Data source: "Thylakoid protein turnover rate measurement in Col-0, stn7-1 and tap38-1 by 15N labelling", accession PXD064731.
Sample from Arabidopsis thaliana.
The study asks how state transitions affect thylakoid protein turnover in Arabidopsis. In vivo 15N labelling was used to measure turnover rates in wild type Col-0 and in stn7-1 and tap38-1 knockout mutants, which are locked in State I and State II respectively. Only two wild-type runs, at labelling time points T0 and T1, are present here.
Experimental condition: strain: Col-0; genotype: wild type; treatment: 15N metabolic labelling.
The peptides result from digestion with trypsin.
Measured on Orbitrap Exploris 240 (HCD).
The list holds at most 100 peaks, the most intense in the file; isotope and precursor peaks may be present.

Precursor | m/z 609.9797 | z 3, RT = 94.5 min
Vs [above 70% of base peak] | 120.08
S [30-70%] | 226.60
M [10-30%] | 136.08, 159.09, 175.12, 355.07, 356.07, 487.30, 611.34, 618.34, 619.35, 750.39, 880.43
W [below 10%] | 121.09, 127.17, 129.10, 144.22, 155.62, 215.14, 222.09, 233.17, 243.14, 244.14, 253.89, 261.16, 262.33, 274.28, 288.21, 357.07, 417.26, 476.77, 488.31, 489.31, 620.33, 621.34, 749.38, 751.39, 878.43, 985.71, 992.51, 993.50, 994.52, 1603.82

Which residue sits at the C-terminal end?
Arginine (R).

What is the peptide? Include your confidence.
LEGYNLFLEMMAQIR
Chance of being right: 0.99

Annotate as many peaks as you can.
imm. F = 120.08 | imm. F isotope = 121.09 | imm. Y = 136.08 | y1 = 175.12 | a2 = 215.14 | int(LF-CO) = 233.17 | b2 = 243.14 | int(LF) = 261.16 | y2 = 288.21 | y4 = 487.30 | y5 = 618.34 | y6 = 749.38 | y7 = 878.43

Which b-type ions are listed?
b2.

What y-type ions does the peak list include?
y1, y2, y4, y5, y6 and y7.